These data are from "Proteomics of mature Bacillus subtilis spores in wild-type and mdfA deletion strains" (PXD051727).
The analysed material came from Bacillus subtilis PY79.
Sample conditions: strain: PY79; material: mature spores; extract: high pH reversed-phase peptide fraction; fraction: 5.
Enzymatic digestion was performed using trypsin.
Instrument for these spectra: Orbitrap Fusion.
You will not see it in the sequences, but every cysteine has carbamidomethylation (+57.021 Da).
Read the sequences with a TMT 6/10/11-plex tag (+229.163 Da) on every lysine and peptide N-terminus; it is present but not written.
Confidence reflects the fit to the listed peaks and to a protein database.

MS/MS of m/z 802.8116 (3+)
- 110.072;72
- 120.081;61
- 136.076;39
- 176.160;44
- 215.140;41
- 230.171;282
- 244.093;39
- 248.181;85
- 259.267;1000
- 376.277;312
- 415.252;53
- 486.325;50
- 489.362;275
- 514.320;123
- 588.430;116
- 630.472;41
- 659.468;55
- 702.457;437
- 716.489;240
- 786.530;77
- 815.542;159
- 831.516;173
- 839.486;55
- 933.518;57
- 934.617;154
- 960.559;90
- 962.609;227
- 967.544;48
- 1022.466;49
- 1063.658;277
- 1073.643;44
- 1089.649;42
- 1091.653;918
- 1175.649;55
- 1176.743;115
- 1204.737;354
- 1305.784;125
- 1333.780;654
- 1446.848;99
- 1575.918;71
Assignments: 376.277 [y1 +K], 489.362 [y2 +L], 588.430 [y3 +V], 659.468 [y4 +A], 716.489 [y5 +G], 831.516 [y6 +N(+0.98)], 960.559 [y7 +E], 1073.643 [y8 +L], 702.457 [b2 +KD], 815.542 [b3 +L], 962.609 [b4 +F], 1091.653 [b5 +E], 1204.737 [b6 +L], 1333.780 [b7 +E], 1575.918 [b9 +LE], 934.617 [a4], 1063.658 [a5], 1176.743 [a6], 1305.784 [a7], 244.093 [int. N(+0.98)GA], 120.081 [imm F], 230.171 [cleaved tag]
Peptide call: KDLFELELEN(+0.98)GAVLK
Estimated confidence: 0.99
Calculated mass: 2405.4026 Da; Precursor mass error: +4.3 ppm; Intensity explained: 72%; Bonds covered: 13 of 14; Species: Bacillus subtilis; Measured neutral mass: 2405.413 Da; Residues the ladder does not order: K1-D2